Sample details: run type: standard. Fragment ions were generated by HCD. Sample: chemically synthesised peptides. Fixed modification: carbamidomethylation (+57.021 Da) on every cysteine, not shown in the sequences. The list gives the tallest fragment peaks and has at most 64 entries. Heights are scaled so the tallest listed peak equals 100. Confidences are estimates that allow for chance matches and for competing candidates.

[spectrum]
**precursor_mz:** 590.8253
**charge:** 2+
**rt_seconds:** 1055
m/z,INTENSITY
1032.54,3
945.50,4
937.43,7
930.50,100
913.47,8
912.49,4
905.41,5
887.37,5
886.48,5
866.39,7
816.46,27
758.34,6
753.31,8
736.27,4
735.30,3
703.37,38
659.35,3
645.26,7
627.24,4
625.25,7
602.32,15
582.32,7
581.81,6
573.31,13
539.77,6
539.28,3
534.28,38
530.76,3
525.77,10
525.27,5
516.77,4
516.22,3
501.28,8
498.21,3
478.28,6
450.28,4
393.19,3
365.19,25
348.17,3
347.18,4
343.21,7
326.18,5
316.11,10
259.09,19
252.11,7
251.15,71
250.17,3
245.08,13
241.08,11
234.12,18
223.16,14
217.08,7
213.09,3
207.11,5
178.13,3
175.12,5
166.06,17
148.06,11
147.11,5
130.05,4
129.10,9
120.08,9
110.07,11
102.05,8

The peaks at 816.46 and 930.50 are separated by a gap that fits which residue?
Measured gap 114.04 versus residue mass 114.04: a match to asparagine (N).

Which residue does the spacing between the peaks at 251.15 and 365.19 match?
The interval measures 114.04 and matches asparagine (N), residue mass 114.04.

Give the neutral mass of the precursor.
The value is 1179.636 Da, the product of (m/z − 1.00728) and 2.

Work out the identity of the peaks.
110.07 is imm H, 175.12 is y1, 223.16 is a2, 251.15 is b2, 252.11 is int(HN), 326.18 is y3-NH3, 343.21 is y3, 347.18 is b3-H2O, 348.17 is b3-NH3, 365.19 is b3, 450.28 is a4, 478.28 is b4, 501.28 is y5, 525.27 is y10-H2O++, 525.77 is y10-NH3++, 534.28 is y10++, 582.32 is p-NH3++, 602.32 is y6, 703.37 is y7, 816.46 is y8, 912.49 is y9-H2O, 913.47 is y9-NH3, 930.50 is y9

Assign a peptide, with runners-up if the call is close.
LHNLTTGTPAR
Assignment confidence: 99%

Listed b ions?
b2, b3 and b4.

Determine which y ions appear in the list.
y1, y3, y5, y6, y7, y8, y9 and y10.

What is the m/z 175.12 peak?
At m/z 175.12: y1, corresponding to the last residue (R), charge 1+.

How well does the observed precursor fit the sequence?
The theoretical value, m/z 590.8253, yields a relative error of 0.0 ppm.